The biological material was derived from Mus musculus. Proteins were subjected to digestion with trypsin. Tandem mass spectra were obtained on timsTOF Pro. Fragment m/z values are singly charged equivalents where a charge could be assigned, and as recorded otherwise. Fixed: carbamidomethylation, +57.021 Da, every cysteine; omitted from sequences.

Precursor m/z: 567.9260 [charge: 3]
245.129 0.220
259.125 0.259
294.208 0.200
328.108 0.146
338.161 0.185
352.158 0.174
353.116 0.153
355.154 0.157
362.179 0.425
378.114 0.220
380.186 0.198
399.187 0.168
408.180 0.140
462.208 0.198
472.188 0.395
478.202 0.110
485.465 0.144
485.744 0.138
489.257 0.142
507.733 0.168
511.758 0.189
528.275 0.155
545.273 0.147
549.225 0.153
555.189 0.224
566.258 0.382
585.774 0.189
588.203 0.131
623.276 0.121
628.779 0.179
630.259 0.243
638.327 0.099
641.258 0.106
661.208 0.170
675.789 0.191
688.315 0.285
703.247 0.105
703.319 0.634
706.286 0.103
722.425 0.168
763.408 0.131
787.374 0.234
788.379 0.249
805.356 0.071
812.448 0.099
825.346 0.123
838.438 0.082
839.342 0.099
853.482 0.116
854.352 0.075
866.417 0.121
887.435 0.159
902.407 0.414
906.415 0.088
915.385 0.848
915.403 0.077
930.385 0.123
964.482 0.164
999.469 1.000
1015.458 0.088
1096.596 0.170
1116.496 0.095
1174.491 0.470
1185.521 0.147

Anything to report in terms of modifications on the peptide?
No, none to report.

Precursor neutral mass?
Take the m/z, subtract 1.00728, multiply what remains by 3, and you get 1700.756 Da.

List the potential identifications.
HELHADPDVCAYFK, 99%

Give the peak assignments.
259.125 b4(2+), 352.158 b6(2+), 362.179 b3-H2O, 380.186 b3, 472.188 internal PDVC, 507.733 b9(2+), 528.275 y4, 549.225 y9-NH3(2+), 623.276 b11(2+), 688.315 y5, 703.319 b6, 706.286 internal PDVCAY, 787.374 y6, 902.407 y7, 915.403 b8, 999.469 y8, 1174.491 b10, 1185.521 y10

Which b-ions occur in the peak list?
b3, b4, b6, b8, b9, b10 and b11.

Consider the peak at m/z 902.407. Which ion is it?
The signal at m/z 902.407 is annotated y7: the last 7 residues (DVCAYFK), charge 1+.